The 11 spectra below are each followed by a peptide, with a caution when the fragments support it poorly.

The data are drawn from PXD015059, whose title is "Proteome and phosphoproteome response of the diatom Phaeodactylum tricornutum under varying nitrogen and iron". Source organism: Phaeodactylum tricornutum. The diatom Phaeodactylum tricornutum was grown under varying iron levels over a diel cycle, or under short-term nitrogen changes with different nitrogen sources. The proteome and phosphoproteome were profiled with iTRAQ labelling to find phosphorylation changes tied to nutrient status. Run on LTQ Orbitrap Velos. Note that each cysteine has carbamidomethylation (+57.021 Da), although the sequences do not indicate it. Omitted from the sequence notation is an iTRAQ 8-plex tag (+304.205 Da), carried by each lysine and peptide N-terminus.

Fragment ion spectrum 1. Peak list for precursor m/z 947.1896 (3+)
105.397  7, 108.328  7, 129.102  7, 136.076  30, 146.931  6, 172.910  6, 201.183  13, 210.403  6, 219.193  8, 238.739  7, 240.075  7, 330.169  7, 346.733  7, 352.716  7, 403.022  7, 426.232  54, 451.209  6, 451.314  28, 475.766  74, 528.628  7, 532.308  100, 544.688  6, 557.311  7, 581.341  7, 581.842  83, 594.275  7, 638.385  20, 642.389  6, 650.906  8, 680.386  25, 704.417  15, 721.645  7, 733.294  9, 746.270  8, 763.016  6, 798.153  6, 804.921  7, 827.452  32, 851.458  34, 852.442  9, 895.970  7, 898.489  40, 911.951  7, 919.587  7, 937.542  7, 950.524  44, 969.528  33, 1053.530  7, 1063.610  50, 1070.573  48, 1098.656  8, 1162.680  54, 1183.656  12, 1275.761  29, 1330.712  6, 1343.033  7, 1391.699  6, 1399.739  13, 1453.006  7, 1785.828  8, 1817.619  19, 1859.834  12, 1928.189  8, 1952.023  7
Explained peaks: no ion series assigned
Proposed peptide: no peptide assigned
Measured neutral mass: 2838.547 Da

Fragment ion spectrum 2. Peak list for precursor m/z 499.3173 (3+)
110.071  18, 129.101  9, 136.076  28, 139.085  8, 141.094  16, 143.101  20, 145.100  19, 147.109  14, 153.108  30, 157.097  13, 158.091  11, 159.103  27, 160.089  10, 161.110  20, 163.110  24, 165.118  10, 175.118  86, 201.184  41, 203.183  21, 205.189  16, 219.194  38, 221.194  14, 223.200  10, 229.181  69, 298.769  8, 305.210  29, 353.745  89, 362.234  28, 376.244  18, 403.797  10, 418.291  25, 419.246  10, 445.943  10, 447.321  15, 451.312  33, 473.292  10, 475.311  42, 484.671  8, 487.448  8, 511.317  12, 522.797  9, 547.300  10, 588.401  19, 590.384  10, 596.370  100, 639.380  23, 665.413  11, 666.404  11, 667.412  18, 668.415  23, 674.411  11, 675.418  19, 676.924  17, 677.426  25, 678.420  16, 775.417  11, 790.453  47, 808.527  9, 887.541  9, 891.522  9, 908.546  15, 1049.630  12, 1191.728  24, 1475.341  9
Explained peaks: y1-NH3 (158.09); y1 (175.12); tag ion (305.21); y3^2+ (353.75); b1 (362.23); a2 (447.32); b2 (475.31); y6^2+ (511.32); b3 (588.40); y2-NH3 (590.38); b4 (675.42); b5 (790.45); y5-NH3 (891.52); y5 (908.55)
Proposed peptide: GIISDVKR (confidence 99%)
Modified residues: only the fixed ones; Molecular formula: C52[13C]14H118N18[15N]2O18; Bond coverage: 6 of 7; Measured neutral mass: 1494.930 Da

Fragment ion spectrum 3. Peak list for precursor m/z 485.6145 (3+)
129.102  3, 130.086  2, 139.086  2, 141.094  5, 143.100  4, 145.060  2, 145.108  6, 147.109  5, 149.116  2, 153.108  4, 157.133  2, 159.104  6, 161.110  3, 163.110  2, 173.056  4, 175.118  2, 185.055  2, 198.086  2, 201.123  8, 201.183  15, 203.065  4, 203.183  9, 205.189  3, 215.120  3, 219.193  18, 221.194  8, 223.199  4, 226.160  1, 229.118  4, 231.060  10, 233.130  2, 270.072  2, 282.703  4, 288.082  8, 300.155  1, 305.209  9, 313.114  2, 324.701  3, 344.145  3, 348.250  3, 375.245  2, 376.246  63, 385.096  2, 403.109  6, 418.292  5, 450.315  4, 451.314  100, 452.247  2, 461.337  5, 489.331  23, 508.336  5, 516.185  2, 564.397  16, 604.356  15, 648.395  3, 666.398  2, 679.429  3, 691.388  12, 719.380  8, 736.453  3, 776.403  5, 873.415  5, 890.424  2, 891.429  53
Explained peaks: int(DG-CO) (145.06); int(DG) (173.06); int(VE-CO) (201.12); y1^2+ (226.16); int(VE) (229.12); y2^2+ (282.70); int(DGD) (288.08); tag ion (305.21); int(VED) (344.15); a1 (348.25); b1 (376.25); y1 (451.31); y2 (564.40); b3 (604.36); y3 (679.43); a4 (691.39); b4 (719.38); b5 (776.40); b6-H2O (873.42); b6 (891.43)
Proposed peptide: AVEDGDIK (confidence 99%)
Modified residues: only the fixed ones; Molecular formula: C49[13C]14H107N15[15N]2O21; Bond coverage: 6 of 7; Measured neutral mass: 1453.822 Da

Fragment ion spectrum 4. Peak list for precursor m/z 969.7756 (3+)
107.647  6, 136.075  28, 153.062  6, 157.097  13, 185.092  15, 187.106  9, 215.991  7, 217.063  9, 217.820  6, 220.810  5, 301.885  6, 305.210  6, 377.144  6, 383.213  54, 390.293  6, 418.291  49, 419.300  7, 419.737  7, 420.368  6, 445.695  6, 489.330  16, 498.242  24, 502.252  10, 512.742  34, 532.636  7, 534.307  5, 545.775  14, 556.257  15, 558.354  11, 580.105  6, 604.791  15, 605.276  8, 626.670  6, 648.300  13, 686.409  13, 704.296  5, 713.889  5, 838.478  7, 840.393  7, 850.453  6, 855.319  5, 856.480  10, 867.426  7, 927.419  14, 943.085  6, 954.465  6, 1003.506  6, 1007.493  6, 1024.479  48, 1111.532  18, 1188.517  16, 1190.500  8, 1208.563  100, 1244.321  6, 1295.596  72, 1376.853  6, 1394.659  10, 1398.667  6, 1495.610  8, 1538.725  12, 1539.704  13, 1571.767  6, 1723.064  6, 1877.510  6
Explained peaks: imm(Y) (136.08); int(SP-CO) (157.10); int(SP) (185.09); int(SV) (187.11); tag ion (305.21); y3 (383.21); a1 (390.29); b1 (418.29); b1 isotope (419.30); b2 (489.33); y4 (498.24); y9^2+ (512.74); y10^2+ (556.26); b3-H3PO4 (558.35); y11^2+ (604.79); y12^2+ (648.30); b4-H3PO4 (686.41); y7 (840.39); b5-H2O (867.43); y8 (927.42); b6-H2O (954.47); y9 (1024.48); b8-H2O (1188.52); y11 (1208.56); y12 (1295.60); y13 (1394.66); y15 (1538.73); y15 isotope (1539.70)
Proposed peptide: IAS[Phospho]QTSM[Oxidation]SYGSVSPSPSNLDDHAR (confidence 95%)
Modified residues: phosphorylation on S3 and oxidation on M7; Molecular formula: C110[13C]7H188N34[15N]O47PS; Bond coverage: 12 of 23; Measured neutral mass: 2906.305 Da

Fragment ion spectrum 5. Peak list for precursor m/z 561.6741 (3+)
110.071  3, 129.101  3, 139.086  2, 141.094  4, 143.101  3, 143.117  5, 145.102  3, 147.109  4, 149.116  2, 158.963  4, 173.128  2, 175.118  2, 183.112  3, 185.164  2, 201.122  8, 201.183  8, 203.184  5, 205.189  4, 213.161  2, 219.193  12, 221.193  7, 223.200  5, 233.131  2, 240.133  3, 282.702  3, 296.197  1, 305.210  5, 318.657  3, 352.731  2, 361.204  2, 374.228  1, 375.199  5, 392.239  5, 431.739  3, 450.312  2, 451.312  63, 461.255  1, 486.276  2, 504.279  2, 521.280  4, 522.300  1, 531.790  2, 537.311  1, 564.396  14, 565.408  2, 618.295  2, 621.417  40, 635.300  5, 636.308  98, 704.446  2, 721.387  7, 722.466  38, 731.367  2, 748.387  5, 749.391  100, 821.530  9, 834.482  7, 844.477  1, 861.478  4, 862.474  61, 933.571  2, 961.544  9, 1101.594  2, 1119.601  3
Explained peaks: no ion series assigned
Proposed peptide: unidentified
Measured neutral mass: 1682.000 Da

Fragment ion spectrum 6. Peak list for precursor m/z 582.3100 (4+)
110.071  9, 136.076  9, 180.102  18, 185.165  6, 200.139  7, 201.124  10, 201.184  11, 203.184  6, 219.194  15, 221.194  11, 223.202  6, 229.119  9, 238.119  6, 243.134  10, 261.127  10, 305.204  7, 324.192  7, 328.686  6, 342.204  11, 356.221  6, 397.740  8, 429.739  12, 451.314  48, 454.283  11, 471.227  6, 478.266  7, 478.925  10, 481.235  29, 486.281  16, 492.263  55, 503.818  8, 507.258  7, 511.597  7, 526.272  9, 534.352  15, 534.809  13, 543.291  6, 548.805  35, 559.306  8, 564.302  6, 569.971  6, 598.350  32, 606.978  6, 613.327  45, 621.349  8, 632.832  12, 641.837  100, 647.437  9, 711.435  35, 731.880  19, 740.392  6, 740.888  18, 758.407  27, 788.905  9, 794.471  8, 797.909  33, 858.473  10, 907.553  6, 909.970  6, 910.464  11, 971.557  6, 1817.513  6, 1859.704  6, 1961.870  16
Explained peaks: no ion series assigned
Proposed peptide: none found
Measured neutral mass: 2325.211 Da

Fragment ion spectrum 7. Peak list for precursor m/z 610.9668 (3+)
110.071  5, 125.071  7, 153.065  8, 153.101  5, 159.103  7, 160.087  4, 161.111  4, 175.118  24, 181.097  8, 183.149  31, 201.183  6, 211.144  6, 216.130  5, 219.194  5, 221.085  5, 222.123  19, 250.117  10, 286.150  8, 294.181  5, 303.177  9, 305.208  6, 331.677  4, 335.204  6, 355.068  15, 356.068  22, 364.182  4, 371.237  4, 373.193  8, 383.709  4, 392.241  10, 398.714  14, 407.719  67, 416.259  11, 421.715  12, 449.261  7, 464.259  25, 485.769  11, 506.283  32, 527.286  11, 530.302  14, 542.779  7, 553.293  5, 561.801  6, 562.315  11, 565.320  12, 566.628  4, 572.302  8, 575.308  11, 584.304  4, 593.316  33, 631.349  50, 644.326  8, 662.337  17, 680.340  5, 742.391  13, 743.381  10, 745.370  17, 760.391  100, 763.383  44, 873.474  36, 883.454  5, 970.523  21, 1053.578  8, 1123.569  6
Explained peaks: y1 (175.12); int(PI-CO) (183.15); int(PI) (211.14); y2-NH3 (286.15); y2 (303.18); tag ion (305.21); b1 (392.24); y3 (416.26); b2 (449.26); y8^2+ (485.77); b3 (506.28); y9-H3PO4^2+ (527.29); y4 (530.30); a4 (565.32); b4-H2O (575.31); b4 (593.32); y5 (631.35); b5-H2O (662.34); b5 (680.34); y6-H2O (742.39); y6 (760.39); b6-H3PO4 (763.38); y7 (873.47); y8 (970.52); y9-H3PO4 (1053.58)
Proposed peptide: SGGSST[Phospho]PIETNLQR (confidence 90%); or SGGSS[Phospho]TPIETNLQR (confidence 10%)
The peaks do not settle the modification site.
Modified residues: phosphorylation on T6; Molecular formula: C65[13C]7H124N22[15N]O30P; Bond coverage: 13 of 13; Measured neutral mass: 1829.879 Da

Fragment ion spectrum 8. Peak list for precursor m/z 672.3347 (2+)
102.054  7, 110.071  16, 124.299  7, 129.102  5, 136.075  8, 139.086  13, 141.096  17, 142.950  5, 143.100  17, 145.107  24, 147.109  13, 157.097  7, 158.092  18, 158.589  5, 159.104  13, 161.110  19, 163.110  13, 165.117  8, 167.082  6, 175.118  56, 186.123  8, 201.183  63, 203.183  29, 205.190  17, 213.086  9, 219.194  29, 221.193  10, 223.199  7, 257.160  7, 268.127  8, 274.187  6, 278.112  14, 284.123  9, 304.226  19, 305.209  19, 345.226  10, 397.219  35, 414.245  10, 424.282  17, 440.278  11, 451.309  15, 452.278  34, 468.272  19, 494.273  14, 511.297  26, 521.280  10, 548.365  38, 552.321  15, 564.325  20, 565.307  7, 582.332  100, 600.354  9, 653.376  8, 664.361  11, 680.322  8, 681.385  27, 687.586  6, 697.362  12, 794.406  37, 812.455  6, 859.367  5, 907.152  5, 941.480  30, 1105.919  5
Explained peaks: no ion series assigned
Proposed peptide: no confident match
Measured neutral mass: 1342.655 Da

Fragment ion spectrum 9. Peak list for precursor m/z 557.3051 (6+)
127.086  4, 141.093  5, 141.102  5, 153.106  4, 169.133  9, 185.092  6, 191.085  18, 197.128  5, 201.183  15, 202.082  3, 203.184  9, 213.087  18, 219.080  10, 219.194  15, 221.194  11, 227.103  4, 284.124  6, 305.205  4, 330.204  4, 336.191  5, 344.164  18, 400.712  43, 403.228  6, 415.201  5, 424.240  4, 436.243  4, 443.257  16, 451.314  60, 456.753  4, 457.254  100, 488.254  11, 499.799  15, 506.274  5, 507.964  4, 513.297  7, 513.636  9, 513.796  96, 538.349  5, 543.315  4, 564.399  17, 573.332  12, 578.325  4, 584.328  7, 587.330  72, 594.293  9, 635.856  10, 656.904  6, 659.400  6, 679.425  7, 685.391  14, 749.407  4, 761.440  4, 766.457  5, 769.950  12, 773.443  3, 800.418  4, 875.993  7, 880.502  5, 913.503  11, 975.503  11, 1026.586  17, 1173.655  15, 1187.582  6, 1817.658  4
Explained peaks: int(PV-CO) (169.13); int(PD-CO) (185.09); int(M[Oxidation]A-CO) (191.09); int(PV) (197.13); int(NS) (202.08); int(PD) (213.09); int(M[Oxidation]A) (219.08); int(PE) (227.10); int(APD) (284.12); b3^2+ (336.19); int(PVM[Oxidation]) (344.16); b4^2+ (400.71); int(PVM[Oxidation]A) (415.20); y1 (451.31); b5^2+ (457.25); y8^3+ (513.64); b6^2+ (513.80); b2 (543.32); y2 (564.40); b7-H2O^2+ (578.33); y10^3+ (584.33); b7^2+ (587.33); b8^2+ (635.86); y6^2+ (656.90); int(PEK) (659.40); y3 (679.43); b9^2+ (685.39); int(KNSD) (749.41); y8-NH3^2+ (761.44); y4 (766.46); y8^2+ (769.95); int(PEKN) (773.44); b4 (800.42); y10^2+ (875.99); y5 (880.50); b5 (913.50); int(PEKNSD) (975.50); b6 (1026.59); b7 (1173.66)
Proposed peptide: THQELIFPVM[Oxidation]APDPEKNSDIK via the M+1 peak (confidence 95%)
Modified residues: oxidation on M10; Molecular formula: C128[13C]21H241N36[15N]3O44S; Bond coverage: 16 of 20; Measured neutral mass: 3337.787 Da (M+1 peak)

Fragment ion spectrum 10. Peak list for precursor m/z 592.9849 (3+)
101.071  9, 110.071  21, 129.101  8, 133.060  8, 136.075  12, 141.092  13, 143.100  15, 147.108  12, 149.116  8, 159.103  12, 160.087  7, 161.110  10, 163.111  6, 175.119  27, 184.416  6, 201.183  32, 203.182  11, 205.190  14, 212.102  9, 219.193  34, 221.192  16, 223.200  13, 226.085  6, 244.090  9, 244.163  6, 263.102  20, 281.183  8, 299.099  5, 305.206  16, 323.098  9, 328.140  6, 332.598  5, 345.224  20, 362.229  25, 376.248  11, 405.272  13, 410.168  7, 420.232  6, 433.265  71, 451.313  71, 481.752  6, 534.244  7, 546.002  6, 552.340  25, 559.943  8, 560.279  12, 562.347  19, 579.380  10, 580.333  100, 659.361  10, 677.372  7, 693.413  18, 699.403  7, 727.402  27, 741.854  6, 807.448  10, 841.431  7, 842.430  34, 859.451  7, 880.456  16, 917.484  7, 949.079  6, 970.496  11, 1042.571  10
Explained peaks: imm(Q) (101.07); int(DQ) (244.09); int(FD) (263.10); tag ion (305.21); b1 (362.23); a2 (405.27); int(FFD) (410.17); b2 (433.27); y1 (451.31); a3 (552.34); y2-NH3 (562.35); y2 (579.38); b3 (580.33); y3 (693.41); a4 (699.40); b4 (727.40); y4 (807.45); b5 (842.43); b6 (970.50)
Proposed peptide: GAFFDQNNQK (confidence 99%)
Modified residues: only the fixed ones; Molecular formula: C65[13C]14H121N21[15N]2O23; Bond coverage: 9 of 9; Measured neutral mass: 1775.933 Da

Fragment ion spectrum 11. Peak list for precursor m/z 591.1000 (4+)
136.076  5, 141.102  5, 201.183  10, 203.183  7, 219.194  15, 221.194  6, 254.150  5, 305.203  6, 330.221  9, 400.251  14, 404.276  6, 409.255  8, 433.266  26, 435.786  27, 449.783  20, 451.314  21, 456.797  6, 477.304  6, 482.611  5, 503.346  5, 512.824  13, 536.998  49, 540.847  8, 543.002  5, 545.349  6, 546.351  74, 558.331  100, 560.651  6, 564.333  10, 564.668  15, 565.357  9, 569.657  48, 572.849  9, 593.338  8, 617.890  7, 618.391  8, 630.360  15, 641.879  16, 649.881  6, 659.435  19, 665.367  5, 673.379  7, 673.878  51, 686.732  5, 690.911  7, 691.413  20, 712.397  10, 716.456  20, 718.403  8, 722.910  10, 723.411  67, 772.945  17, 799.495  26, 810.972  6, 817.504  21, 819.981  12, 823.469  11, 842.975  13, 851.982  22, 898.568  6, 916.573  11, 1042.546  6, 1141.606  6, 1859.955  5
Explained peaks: b2 (433.27); y1 (451.31); y7^3+ (482.61); y4-CH4SO^2+ (540.85); b3 (546.35); y4-NH3^2+ (564.33); y2 (565.36); y4^2+ (572.85); y5^2+ (630.36); y6-CH4SO^2+ (641.88); b4 (659.44); y6-NH3^2+ (665.37); y6^2+ (673.88); y7-CH4SO^2+ (691.41); y3 (712.40); b5 (716.46); y7^2+ (723.41); y8^2+ (772.95); b6-H2O (799.50); b6 (817.50); y10-CH4SO^2+ (819.98); y9^2+ (823.47); y10-H2O^2+ (842.98); y10^2+ (851.98); b7-H2O (898.57); b7 (916.57)
Proposed peptide: GALLGTVVSDKM[Oxidation]NK (confidence 99%)
Modified residues: oxidation on M12; Molecular formula: C82[13C]21H181N26[15N]3O30S; Bond coverage: 12 of 13; Measured neutral mass: 2360.371 Da